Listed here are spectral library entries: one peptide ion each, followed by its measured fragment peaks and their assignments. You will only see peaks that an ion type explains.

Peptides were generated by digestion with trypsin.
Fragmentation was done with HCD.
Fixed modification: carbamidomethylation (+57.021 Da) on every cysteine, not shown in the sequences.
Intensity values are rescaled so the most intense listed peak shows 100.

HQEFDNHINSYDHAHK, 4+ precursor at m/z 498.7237
101.071 3 (immonium Q); 102.055 5 (immonium E); 110.072 100 (immonium H); 120.081 12 (immonium F); 129.103 30 (y1-H2O)
130.087 11 (y1-NH3); 136.076 24 (immonium Y); 147.113 12 (y1); 181.108 3 (internal HA-CO); 209.104 11 (internal HA)
228.134 3 (internal IN); 249.098 6 (b2-NH3); 266.125 14 (b2); 266.161 7 (y2-H2O); 284.172 8 (y2)
377.156 4 (b3-H2O); 395.167 4 (b3); 454.686 5 (b7^2); 492.267 5 (y4); 589.285 3 (y5-H2O)
607.294 4 (y5); 657.263 4 (b5); 770.356 3 (y6); 771.305 12 (b6); 857.388 3 (y7)
908.362 2 (b7); 971.435 3 (y8)
Estimated probability: 0.99

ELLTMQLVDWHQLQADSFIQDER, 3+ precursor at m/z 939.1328
101.071 10 (immonium Q); 104.053 10 (immonium M); 110.072 16 (immonium H); 120.081 31 (immonium F); 159.092 15 (immonium W)
175.119 34 (y1); 215.139 100 (a2); 225.124 24 (b2-H2O); 242.150 9 (internal QL); 243.134 69 (b2)
260.107 15 (internal MQ); 266.125 10 (internal HQ); 304.162 64 (y2); 324.147 16 (internal WH); 338.209 15 (b3-H2O)
356.219 11 (b3); 361.154 17 (internal TMQ); 439.256 34 (b4-H2O); 474.238 10 (internal LTMQ); 547.247 13 (y4)
660.332 11 (y5); 793.880 10 (y13^2); 794.383 14 (y13^2 iso1); 807.399 12 (y6); 886.918 10 (y14^2)
894.431 46 (y7); 944.431 11 (y15^2); 993.969 10 (y16^2); 994.471 15 (y16^2 iso1); 1009.460 25 (y8)
1050.510 14 (y17^2); 1080.494 38 (y9); 1106.031 13 (y18-NH3^2); 1208.556 29 (y10); 1230.582 9 (y20^2)
1231.086 16 (y20^2 iso1); 1321.638 36 (y11); 1432.672 10 (y12-NH3); 1449.697 24 (y12); 1586.758 17 (y13)
Estimated probability: 0.99

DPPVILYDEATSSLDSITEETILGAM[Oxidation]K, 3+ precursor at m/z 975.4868
129.102 23 (y1-H2O); 136.076 25 (immonium Y); 147.113 34 (y1); 185.092 35 (a2); 213.087 21 (b2)
294.149 27 (y2); 310.139 29 (b3); 358.209 32 (y4-CH4SO); 409.209 78 (b4); 422.207 100 (y4)
471.295 31 (y5-CH4SO); 522.295 64 (b5); 535.290 81 (y5); 635.377 78 (b6); 798.442 60 (b7)
878.471 28 (y8); 1042.516 22 (b9); 1044.556 27 (y10-CH4SO); 1108.557 71 (y10); 1109.560 76 (y10 iso1)
1113.548 33 (b10)
Estimated probability: 0.99